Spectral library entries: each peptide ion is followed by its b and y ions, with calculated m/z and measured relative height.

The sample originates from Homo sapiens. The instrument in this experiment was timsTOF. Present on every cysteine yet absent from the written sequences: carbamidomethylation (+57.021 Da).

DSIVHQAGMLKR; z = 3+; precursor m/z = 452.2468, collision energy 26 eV
302.6836/16% (y5++)
303.2139/14% (y2)
316.1503/16% (b3)
338.2021/12% (y6++)
402.2314/33% (y7++)
415.2187/19% (b4)
416.2980/45% (y3)
470.7609/100% (y8++)
520.2951/94% (y9++)
547.3384/7% (y4)
552.2776/20% (b5)
576.8372/26% (y10++)
604.3599/35% (y5)
620.3531/20% (y11++)
675.3970/53% (y6)
680.3362/11% (b6)
751.3734/8% (b7)
803.4556/33% (y7)
808.3948/13% (b8)
939.4353/5% (b9)
940.5145/12% (y8)

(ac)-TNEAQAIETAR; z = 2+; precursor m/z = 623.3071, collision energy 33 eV
246.1561/56% (y2)
347.2037/36% (y3)
387.1510/39% (b3)
476.2463/36% (y4)
586.2467/36% (b5)
589.3304/38% (y5)
657.2839/19% (b6)
660.3675/61% (y6)
770.3679/20% (b7)
788.4261/100% (y7)
859.4632/74% (y8)
988.5058/14% (y9)
1102.5487/16% (y10)

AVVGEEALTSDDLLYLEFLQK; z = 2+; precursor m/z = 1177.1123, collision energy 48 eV
275.1714/31% (y2)
327.2027/100% (b4)
388.2554/18% (y3)
456.2453/30% (b5)
535.3239/27% (y4)
585.2878/27% (b6)
656.3250/23% (b7)
664.3665/61% (y5)
769.4091/37% (b8)
777.4505/14% (y6)
870.4567/44% (b9)
940.5139/50% (y7)
957.4888/51% (b10)
1053.5979/17% (y8)
1072.5157/28% (b11)
1166.6820/15% (y9)
1281.7089/20% (y10)
1300.6267/27% (b13)
1396.7358/16% (y11)
1413.7108/24% (b14)
1483.7679/18% (y12)
1584.8156/14% (y13)
1697.8997/18% (y14)

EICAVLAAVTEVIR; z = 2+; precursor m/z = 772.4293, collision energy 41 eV
243.1339/29% (b2)
288.2030/16% (y2)
387.2714/37% (y3)
403.1646/41% (b3)
474.2017/53% (b4)
516.3140/17% (y4)
573.2701/62% (b5)
617.3617/78% (y5)
686.3542/32% (b6)
716.4301/52% (y6)
757.3913/27% (b7)
787.4672/78% (y7)
828.4284/26% (b8)
858.5043/100% (y8)
927.4968/14% (b9)
971.5884/77% (y9)
1028.5446/25% (b10)
1070.6569/40% (y10)
1141.6940/28% (y11)
1301.7246/21% (y12)

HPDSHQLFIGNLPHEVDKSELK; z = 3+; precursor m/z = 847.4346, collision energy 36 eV
437.1779/45% (b4)
591.3117/45% (y10++)
647.8537/100% (y11++)
680.3439/45% (b12++)
702.2954/27% (b6)
815.3795/26% (b7)
947.5044/45% (y8)
968.9686/59% (b17++)
1132.5535/35% (b10)
1153.5924/41% (y20++)
1181.6161/41% (y10)
1197.5955/66% (b21++)
1359.6804/32% (b12)

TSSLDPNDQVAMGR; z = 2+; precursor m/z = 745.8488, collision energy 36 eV
363.1809/38% (y3)
389.2031/75% (b4)
434.2180/44% (y4)
504.2300/77% (b5)
533.2864/33% (y5)
661.3450/92% (y6)
715.3257/39% (b7)
776.3719/44% (y7)
830.3527/40% (b8)
890.4149/33% (y8)
958.4113/28% (b9)
987.4677/100% (y9)
1057.4796/21% (b10)
1102.4946/94% (y10)
1128.5167/38% (b11)
1215.5786/52% (y11)
1259.5573/28% (b12)
1302.6107/49% (y12)
1316.5787/25% (b13)
1389.6427/41% (y13)

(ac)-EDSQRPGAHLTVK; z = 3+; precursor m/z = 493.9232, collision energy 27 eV
246.1812/12% (y2)
287.0874/4% (b2)
299.1896/13% (y5++)
347.2289/8% (y3)
411.7452/16% (y8++)
442.1989/14% (b8++)
460.3130/28% (y4)
489.7958/11% (y9++)
510.7283/9% (b9++)
553.8251/26% (y10++)
567.2703/7% (b10++)
597.3411/100% (y11++)
597.3719/14% (y5)
617.7942/10% (b11++)
654.8546/18% (y12++)
658.2791/10% (b5)
667.3284/12% (b12++)
668.4090/6% (y6)
725.4305/7% (y7)
822.4832/15% (y8)
883.3904/6% (b8)
1020.4493/7% (b9)

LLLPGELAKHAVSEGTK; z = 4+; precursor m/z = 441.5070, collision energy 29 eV
305.1819/40% (y3)
414.7141/60% (y8++)
434.2245/69% (y4)
514.2802/26% (y10++)
521.2566/31% (y5)
570.8222/84% (y11++)
620.3250/100% (y6)
635.3435/38% (y12++)
663.8542/77% (y13++)
691.3621/45% (y7)
712.3806/51% (y14++)
828.4210/83% (y8)
956.5160/38% (y9)
1027.5531/40% (y10)
1326.7012/41% (y13)

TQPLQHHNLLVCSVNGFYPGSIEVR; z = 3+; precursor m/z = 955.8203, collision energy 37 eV
274.1874/71% (y2)
379.2138/54% (y7++)
403.2299/22% (y3)
421.7170/34% (b7++)
478.7385/89% (b8++)
591.8226/46% (b10++)
619.8118/46% (y11++)
641.3568/65% (b11++)
660.3675/26% (y6)
705.3679/27% (b6)
712.8621/54% (y13++)
721.3721/57% (b12++)
757.4203/79% (y7)
764.8881/32% (b13++)
814.4223/33% (b14++)
842.4116/30% (y15++)
871.4438/65% (b15++)
899.9545/43% (b16++)
920.4836/35% (y8)
955.4957/53% (y17++)
956.4697/14% (b8)
973.4887/63% (b17++)
1055.0204/100% (b18++)
1067.5520/32% (y9)
1069.5537/16% (b9)
1124.5735/23% (y10)
1238.6165/43% (y11)
1318.6737/36% (y23++)
1424.7168/21% (y13)
1584.7476/23% (y14)

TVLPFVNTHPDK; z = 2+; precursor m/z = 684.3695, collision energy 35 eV
262.1397/14% (y2)
314.2074/19% (b3)
359.1925/24% (y3)
411.2602/14% (b4)
496.2514/10% (y4)
597.2991/25% (y5)
657.3970/10% (b6)
711.3420/40% (y6)
771.4399/23% (b7)
810.4105/43% (y7)
957.4789/24% (y8)
1009.5466/8% (b9)
1054.5316/100% (y9)
1167.6157/8% (y10)
1221.6262/7% (b11)

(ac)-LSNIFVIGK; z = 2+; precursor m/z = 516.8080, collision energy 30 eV
317.2183/100% (y3)
357.1768/56% (b3)
416.2867/40% (y4)
470.2609/58% (b4)
563.3552/63% (y5)
617.3293/39% (b5)
676.4392/55% (y6)
716.3978/48% (b6)
790.4822/97% (y7)
877.5142/62% (y8)

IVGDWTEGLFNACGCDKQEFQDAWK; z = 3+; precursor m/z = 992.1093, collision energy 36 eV
213.1598/58% (b2)
270.1812/67% (b3)
385.2082/38% (b4)
404.2292/59% (y3)
519.2562/36% (y4)
571.2875/51% (b5)
590.2933/46% (y9++)
672.3351/33% (b6)
794.3832/36% (y6)
801.3777/58% (b7)
858.3992/27% (b8)
871.8667/24% (y14++)
928.8882/33% (y15++)
971.4833/24% (b9)
1002.4224/100% (y16++)
1058.9644/17% (y17++)
1087.4751/42% (y18++)
1151.9965/74% (y19++)
1202.5203/32% (y20++)
1295.5599/58% (y21++)
1321.5680/36% (b23++)
1381.5841/69% (y23++)
1414.6075/32% (b24++)
1463.6624/14% (b13)